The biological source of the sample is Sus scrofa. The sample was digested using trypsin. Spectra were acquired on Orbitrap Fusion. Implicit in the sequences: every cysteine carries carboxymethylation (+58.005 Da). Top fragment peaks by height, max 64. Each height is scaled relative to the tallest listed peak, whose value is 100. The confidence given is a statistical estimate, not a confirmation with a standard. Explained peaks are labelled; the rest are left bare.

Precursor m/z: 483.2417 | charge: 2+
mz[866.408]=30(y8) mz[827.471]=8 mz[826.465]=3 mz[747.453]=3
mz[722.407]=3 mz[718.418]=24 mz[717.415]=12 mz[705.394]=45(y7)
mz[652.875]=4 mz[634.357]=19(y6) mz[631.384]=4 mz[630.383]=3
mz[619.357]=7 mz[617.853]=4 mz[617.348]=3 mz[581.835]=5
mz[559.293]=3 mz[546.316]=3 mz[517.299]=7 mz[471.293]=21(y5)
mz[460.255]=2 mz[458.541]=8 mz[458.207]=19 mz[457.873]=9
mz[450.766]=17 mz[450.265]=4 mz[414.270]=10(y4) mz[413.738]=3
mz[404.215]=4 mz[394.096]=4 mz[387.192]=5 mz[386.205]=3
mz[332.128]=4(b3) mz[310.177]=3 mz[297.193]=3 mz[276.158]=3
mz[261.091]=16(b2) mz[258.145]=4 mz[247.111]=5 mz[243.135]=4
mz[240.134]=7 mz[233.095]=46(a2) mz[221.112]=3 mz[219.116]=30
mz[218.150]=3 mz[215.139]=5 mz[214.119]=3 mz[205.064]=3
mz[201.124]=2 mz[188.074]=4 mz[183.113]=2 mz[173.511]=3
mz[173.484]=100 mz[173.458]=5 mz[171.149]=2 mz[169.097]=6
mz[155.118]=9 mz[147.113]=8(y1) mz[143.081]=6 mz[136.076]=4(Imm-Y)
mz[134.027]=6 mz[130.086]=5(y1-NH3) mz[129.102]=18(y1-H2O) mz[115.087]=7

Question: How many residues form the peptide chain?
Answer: The peptide is 9 residues long.

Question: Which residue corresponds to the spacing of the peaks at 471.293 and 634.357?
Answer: A residue mass of 163.063, that of tyrosine (Y), matches the observed gap of 163.064.

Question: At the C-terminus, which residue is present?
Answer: Residue: lysine (K).

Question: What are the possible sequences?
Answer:
* VCAYGPGLK (prob. 99%)
Further peaks fit a co-eluting peptide: M[Oxidation]VSLLQEK, 2+, precursor 482.26. Ions: b2 = 247.111 | y3 = 404.215 | y4 = 517.299 | y5 = 630.383 | y6 = 717.415